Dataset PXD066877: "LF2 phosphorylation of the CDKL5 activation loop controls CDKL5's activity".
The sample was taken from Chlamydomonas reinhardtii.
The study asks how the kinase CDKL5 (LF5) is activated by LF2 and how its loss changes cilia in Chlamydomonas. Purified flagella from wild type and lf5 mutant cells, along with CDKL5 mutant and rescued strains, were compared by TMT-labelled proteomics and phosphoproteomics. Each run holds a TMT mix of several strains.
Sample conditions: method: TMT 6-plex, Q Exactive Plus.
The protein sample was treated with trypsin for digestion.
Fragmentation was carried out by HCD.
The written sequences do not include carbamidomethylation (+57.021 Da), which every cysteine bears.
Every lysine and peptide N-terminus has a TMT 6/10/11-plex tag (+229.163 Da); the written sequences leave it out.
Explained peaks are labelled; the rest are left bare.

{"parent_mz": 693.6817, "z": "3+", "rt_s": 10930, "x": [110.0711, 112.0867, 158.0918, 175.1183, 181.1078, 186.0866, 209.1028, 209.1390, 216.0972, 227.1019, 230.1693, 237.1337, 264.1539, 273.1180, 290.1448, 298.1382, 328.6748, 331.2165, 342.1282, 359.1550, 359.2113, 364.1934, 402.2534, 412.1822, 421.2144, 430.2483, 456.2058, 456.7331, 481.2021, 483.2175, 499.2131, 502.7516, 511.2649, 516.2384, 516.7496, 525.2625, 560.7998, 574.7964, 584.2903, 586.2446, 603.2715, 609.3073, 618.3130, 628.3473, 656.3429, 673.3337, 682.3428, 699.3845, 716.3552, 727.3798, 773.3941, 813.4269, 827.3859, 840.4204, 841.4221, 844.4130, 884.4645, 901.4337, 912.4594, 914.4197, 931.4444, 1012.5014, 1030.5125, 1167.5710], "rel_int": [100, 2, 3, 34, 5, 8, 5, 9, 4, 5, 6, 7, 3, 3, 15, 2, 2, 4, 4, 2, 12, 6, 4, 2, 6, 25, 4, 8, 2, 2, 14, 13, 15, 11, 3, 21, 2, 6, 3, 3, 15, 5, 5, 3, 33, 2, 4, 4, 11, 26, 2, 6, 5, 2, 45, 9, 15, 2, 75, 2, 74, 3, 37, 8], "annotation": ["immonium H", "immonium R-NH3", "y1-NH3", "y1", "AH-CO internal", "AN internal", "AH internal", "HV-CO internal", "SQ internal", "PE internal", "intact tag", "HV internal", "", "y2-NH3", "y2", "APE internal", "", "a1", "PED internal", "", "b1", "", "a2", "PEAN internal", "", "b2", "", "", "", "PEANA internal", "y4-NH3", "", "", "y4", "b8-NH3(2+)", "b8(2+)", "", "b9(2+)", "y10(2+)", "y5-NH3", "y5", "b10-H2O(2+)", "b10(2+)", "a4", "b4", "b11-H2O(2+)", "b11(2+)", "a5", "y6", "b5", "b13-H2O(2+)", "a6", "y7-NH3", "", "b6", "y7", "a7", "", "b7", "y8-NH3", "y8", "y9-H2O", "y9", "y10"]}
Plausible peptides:
1) EAPEANAHVSQLSPEDR	99%
PTMs: only the fixed ones | Monoisotopic mass: 2078.0232 Da | Bond coverage: 14 of 16